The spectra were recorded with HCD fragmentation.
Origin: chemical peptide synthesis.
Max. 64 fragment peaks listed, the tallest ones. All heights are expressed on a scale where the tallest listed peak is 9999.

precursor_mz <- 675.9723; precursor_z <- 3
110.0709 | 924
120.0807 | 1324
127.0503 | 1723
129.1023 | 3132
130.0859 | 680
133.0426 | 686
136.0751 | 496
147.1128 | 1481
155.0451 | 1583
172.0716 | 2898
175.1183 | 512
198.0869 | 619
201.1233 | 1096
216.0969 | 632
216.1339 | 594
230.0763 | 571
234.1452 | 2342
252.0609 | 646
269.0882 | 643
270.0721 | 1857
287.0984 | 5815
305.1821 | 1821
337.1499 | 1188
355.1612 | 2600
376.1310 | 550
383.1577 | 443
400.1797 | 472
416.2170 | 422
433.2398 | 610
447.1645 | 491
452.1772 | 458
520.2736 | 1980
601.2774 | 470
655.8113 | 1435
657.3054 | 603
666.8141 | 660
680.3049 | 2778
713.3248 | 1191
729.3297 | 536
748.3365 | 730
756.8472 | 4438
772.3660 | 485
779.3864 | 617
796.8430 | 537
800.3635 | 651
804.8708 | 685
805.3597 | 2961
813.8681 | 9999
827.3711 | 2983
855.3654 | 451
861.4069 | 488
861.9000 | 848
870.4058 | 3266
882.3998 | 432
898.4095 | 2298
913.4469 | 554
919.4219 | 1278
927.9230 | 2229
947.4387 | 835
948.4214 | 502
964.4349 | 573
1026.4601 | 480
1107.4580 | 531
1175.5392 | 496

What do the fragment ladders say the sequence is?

The precursor sits at m/z 675.9723 with charge 3+, so the neutral mass is 2024.895 Da.

y series (read from the C-terminus; start 19.018, water plus a proton):
y1 147.1128: +128.0950 = K
y2 234.1452: +87.0324 = S
y3 305.1821: +71.0369 = A
y4 433.2398: +128.0577 = Q
y5 520.2736: +87.0338 = S
y6 680.3049: +160.0313 = C(+57.02)
y7 827.3711: +147.0662 = F
y8 898.4095: +71.0384 = A
y9 1026.4601: +128.0506 = Q
Subtracting the last y ion from MH+: 999.44 = unidentified residues

b fragments, read from the N-terminus, starting with one proton (1.007):
b2 172.0716: +171.0643 = a gap that could be G + N
b3 287.0984: +115.0268 = D
b4 400.1797: +113.0813 = L/I

The complement of y 1026.4601 lies 600.27 from b 400.1797: unidentified residues

Together the steps give {171.0643}DL{600.27}QAFC(+57.02)SQASK, with each open stretch written as its mass. I and L are not distinguished.

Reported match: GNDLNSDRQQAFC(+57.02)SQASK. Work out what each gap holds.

Gap 171.0643 -> GN (171.064)
Gap 600.27 -> NSDRQ (600.262)
The peptide's calculated mass is 2024.897 Da.

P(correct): 0.99
Fragment matches: 147.1128 y1 | 234.1452 y2 | 305.1821 y3 | 433.2398 y4 | 520.2736 y5 | 680.3049 y6 | 827.3711 y7 | 898.4095 y8 | 1026.4601 y9 | 655.8113 y11(2+) | 713.3248 y12(2+) | 756.8472 y13(2+) | 813.8681 y14(2+) | 870.4058 y15(2+) | 927.9230 y16(2+) | 172.0716 b2 | 287.0984 b3 | 400.1797 b4 | 129.1023 y1-18 | 130.0859 y1-17 | 216.1339 y2-18 | 416.2170 y4-17 | 748.3365 y13-17(2+) | 805.3597 y14-17(2+) | 861.4069 y15-18(2+) | 861.9000 y15-17(2+) | 155.0451 b2-17 | 269.0882 b3-18 | 270.0721 b3-17 | 383.1577 b4-17 | 855.3654 b8-17 | 198.0869 internal SQ-18 | 216.0969 internal SQ | 230.0763 internal ND | 376.1310 internal C(+57.02)SQ | 447.1645 internal C(+57.02)SQA | 120.0807 Imm-F | 133.0426 Imm-C(cam)